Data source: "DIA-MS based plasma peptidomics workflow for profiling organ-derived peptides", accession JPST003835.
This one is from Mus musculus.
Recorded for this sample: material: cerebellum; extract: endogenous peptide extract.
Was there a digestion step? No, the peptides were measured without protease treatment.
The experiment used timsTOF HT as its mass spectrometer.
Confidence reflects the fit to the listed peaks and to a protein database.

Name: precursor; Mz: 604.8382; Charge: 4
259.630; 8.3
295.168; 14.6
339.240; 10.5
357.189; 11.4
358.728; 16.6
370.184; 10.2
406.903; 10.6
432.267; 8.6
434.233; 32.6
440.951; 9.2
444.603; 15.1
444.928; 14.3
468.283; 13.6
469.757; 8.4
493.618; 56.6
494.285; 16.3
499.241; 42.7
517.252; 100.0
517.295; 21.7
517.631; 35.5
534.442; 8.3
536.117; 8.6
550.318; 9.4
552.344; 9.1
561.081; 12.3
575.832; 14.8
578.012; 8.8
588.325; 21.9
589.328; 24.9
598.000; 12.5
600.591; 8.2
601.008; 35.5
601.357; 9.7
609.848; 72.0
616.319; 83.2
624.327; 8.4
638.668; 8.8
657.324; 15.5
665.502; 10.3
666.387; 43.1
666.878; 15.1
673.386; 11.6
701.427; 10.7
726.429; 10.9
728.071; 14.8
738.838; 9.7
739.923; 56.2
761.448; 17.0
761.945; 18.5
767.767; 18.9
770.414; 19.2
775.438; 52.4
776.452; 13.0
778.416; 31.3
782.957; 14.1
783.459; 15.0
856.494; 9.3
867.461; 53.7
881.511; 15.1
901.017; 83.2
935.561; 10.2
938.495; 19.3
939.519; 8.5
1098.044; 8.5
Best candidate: RSWSVPVIRHLFAPLKEYFA
Confidence: high, 90%
Mods: none
Formula: C117H174N30O26
Monoisotopic mass: 2415.3216 Da
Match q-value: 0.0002
From protein: DNA (cytosine-5)-methyltransferase 3A (Dnmt3a, O88508)
Protein positions: 887-906
Stretches of unproven order: R1-S4, V7-H10, K16-A20
Peak assignments: 657.32 = y5; 770.41 = y6; 867.46 = y7; 434.23 = y7++; 938.50 = y8; 469.76 = y8++; 901.02 = y15++; 601.01 = y15+++; 517.25 = b4; 616.32 = b5; 357.19 = b6++; 609.85 = b10++; 406.90 = b10+++; 666.39 = b11++; 444.60 = b11+++; 739.92 = b12++; 493.62 = b12+++; 775.44 = b13++; 517.30 = b13+++; 499.24 = b4-H2O; 935.56 = b16-H2O++; 588.33 = a5; 600.59 = prec-NH3++++; 339.24 = int PLK; 468.28 = int PLKE; 778.42 = int PLKEYF; 517.63 = b13+++ iso1